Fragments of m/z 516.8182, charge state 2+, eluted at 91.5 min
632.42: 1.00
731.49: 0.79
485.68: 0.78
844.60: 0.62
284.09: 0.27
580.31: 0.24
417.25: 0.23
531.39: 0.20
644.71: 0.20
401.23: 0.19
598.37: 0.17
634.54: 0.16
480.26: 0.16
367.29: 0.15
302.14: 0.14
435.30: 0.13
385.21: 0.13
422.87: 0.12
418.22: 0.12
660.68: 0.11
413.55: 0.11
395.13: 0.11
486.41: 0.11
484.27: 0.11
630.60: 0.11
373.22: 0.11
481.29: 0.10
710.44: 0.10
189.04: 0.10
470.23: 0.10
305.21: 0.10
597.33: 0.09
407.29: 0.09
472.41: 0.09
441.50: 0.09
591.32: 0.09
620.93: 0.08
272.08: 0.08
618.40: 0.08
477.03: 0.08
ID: TSLVTILASK
P(correct): 0.99
Chemical formula: C46H85N11O15; Error: -0.8 ppm; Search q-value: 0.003; Residues whose order the peaks leave open: T1-S2, A8-K10
Ion assignments:
632.42: 1.00 y6
731.49: 0.79 y7
485.68: 0.78 unknown
844.60: 0.62 y8
284.09: 0.27 b3-H2O
580.31: 0.24 unknown
417.25: 0.23 unknown
531.39: 0.20 y5
644.71: 0.20 unknown
401.23: 0.19 b4
598.37: 0.17 unknown
634.54: 0.16 unknown
480.26: 0.16 unknown
367.29: 0.15 unknown
302.14: 0.14 b3
435.30: 0.13 unknown
385.21: 0.13 unknown
422.87: 0.12 y8++
418.22: 0.12 unknown
660.68: 0.11 unknown
413.55: 0.11 unknown
395.13: 0.11 unknown
486.41: 0.11 unknown
484.27: 0.11 b5-H2O
630.60: 0.11 unknown
373.22: 0.11 a4
481.29: 0.10 unknown
710.44: 0.10 b7-H2O
189.04: 0.10 b2
470.23: 0.10 unknown
305.21: 0.10 y3
597.33: 0.09 b6-H2O
407.29: 0.09 unknown
472.41: 0.09 unknown
441.50: 0.09 unknown
591.32: 0.09 unknown
620.93: 0.08 unknown
272.08: 0.08 unknown
618.40: 0.08 unknown
477.03: 0.08 unknown

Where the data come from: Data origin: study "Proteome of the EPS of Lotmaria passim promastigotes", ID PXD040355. The sample: organism: Lotmaria passim; material: extracellular polymeric substances with extracellular vesicles from promastigotes; time: late-log phase; extract: 100,000 x g ultracentrifugation pellet, in-gel trypsin digest. The digesting enzyme was trypsin. The fragmentation method was CID, and the measurements were made on LTQ Orbitrap Velos. Low-resolution MS/MS; allow 0.5 m/z on fragment masses.